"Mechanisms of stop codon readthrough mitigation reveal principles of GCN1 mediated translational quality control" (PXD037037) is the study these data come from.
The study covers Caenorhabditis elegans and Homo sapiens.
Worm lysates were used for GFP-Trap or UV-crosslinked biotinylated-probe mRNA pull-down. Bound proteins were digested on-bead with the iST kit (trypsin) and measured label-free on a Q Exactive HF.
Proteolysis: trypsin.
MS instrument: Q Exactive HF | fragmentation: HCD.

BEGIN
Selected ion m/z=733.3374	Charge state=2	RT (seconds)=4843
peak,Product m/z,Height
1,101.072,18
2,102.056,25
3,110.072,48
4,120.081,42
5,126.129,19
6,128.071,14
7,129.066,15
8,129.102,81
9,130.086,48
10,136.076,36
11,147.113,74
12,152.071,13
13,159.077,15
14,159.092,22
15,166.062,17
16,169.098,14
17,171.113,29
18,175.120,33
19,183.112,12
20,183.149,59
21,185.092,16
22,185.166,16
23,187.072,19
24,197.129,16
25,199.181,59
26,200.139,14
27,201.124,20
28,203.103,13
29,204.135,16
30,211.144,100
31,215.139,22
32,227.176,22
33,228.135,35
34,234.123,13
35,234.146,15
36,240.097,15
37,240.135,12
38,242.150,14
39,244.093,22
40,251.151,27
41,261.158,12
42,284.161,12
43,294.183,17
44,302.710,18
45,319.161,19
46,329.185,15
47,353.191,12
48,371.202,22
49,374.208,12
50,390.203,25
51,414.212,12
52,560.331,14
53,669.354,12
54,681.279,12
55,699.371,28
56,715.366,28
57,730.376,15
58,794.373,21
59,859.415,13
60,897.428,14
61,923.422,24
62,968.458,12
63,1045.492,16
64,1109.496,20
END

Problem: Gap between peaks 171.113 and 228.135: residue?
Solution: Measured gap 57.022 versus residue mass 57.021: a match to glycine (G).

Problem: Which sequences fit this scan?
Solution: IGGEWELM[+15.9949]NTDGK
Match confidence: very strong, 99%
Alternatives: nothing close

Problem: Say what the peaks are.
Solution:
- y1, 147.113
- y2, 204.135
- y3, 319.161
- y7, 794.373
- y8, 923.422
- y9, 1109.496
- b2, 171.113
- b3, 228.135
- y1-H2O, 129.102
- y1-NH3, 130.086
- y7-CH4SO, 730.376
- y8-CH4SO, 859.415
- y9-CH4SO, 1045.492
- a3, 200.139
- int. GGE, 244.093
- E immonium, 102.056
- W immonium, 159.092

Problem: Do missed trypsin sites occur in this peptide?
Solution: There are none.